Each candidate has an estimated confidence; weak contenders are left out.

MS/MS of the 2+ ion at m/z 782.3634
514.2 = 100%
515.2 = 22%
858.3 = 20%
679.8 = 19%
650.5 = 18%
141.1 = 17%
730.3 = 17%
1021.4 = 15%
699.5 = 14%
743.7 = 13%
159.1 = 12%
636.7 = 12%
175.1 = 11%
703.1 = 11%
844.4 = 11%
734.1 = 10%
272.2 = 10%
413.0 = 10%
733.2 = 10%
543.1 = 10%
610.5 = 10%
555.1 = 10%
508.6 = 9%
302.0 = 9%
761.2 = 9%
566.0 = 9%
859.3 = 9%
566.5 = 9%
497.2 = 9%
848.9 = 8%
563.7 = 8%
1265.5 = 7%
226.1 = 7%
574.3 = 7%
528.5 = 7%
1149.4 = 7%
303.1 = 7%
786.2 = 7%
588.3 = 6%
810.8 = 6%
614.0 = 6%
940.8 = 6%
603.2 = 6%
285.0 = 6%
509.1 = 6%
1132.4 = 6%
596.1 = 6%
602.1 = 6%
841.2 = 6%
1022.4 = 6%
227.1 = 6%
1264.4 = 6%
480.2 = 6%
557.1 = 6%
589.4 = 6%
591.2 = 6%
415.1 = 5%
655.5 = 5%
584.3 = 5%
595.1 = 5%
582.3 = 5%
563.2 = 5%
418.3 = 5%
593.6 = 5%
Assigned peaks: {"y1+ +R": 175.1, "y2+ +Q": 303.1, "y4+ +PN": 514.2, "y6+ +TD": 730.3, "y7+ +Q": 858.3, "y8+ +Y": 1021.4, "y9+ +Q": 1149.4, "y10+ +D": 1264.4, "b3+ +LWD": 415.1, "b4+ +Q": 543.1, "y2-H2O+": 285.0, "y4-NH3+": 497.2, "y7-NH3+": 841.2, "y9-NH3+": 1132.4, "a2+": 272.2, "immonium W": 159.1, "y7+ M+1": 859.3}
Assignment: LWDQYQTDPNQR (near certain)
Mods: none; Calculated monoisotopic mass: 1562.7114 Da; Observed mass: 1562.712 Da

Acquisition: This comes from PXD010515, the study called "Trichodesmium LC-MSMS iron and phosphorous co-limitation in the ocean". Sample source (organism): Trichodesmium erythraeum IMS101. Sample details: strain: IMS101. The enzyme used for digestion was trypsin. Note that the instrument was Orbitrap Fusion. Expect fragment mass errors of up to 0.5 m/z.